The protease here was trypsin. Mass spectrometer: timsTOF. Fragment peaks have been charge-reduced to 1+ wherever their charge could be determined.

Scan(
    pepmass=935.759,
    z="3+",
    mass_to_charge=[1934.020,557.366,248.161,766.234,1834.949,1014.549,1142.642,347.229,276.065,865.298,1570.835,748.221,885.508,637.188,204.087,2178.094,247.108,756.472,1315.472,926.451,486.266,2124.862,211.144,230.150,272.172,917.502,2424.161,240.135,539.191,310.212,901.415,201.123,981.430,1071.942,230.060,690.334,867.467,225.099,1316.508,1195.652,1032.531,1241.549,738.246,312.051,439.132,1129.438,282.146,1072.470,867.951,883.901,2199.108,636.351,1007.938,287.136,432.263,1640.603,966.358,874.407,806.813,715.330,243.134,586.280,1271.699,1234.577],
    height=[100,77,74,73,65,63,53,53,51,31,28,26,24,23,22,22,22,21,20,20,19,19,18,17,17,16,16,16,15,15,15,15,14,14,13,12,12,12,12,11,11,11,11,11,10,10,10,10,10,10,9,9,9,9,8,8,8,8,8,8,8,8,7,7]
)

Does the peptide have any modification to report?
Yes, the peptide carries acetylation on the N-terminus, carbamidomethylation on C1 and oxidation on M4.

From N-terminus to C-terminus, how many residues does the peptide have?
A total of 23 residues.

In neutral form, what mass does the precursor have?
By the relation M = (m/z − 1.00728) × 3, M is 2804.255 Da.

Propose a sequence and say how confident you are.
{"[Acetyl]-C[Carbamidomethyl]DYM[Oxidation]DEVTYGELEKEEAQPIVTK": "99%"}

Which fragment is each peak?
[(201.123, "internal-VT"), (211.144, "internal-PI"), (230.150, "y(2)-H2O"), (243.134, "internal-EL"), (248.161, "y(2)"), (310.212, "internal-PIV"), (347.229, "y(3)"), (557.366, "y(5)"), (636.351, "y(11)++"), (756.472, "y(7)"), (867.467, "y(15)++"), (885.508, "y(8)"), (1014.549, "y(9)"), (1142.642, "y(10)"), (1271.699, "y(11)"), (1570.835, "y(14)"), (1834.949, "y(16)"), (1934.020, "y(17)"), (2178.094, "y(19)")]

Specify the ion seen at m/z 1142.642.
At m/z 1142.642: y(10), corresponding to the last 10 residues (KEEAQPIVTK), charge 1+.

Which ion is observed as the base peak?
At m/z 1934.020: y(17), corresponding to the last 17 residues (VTYGELEKEEAQPIVTK), charge 1+.

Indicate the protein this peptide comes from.
Heterogeneous nuclear ribonucleoprotein U-like protein 2 (Hnrnpul2, Q00PI9), residues 600 to 622 (not unique: other genes encoding it, 1).